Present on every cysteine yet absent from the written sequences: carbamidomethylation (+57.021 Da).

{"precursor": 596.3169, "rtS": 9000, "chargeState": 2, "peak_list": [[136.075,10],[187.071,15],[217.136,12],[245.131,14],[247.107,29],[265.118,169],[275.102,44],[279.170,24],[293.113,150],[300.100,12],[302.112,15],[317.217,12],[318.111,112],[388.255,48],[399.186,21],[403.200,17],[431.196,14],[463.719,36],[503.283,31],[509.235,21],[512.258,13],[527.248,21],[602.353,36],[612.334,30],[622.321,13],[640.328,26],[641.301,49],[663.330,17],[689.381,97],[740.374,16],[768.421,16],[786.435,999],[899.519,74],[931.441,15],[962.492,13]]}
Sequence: EYIPSVDAGIK, 99%
Cleavages seen: 7 of 10
Protein's organism: Schaalia odontolytica
Observed mass: 1190.619 Da
Identified fragments:
317.217 → y3
388.255 → y4
503.283 → y5
602.353 → y6
689.381 → y7
786.435 → y8
899.519 → y9
293.113 → b2
768.421 → y8-H2O
275.102 → b2-H2O
265.118 → a2
187.071 → int. DA
399.186 → int. PSVD
527.248 → int. PSVDAG
136.075 → immonium Y

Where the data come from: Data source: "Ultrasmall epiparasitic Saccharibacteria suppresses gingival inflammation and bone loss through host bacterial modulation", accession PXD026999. This sample is of Schaalia odontolytica origin. The study asks how association with the ultrasmall epibiont Saccharibacteria (TM7) changes its host bacterium Schaalia odontolytica XH001 and its ability to induce periodontal inflammation. Cell wall proteomes of XH001 cultures with and without the TM7 epibiont (5 biological replicates each) were compared by nanoLC-MS/MS. Digestion: trypsin. Measurements were performed with Orbitrap Fusion as the instrument.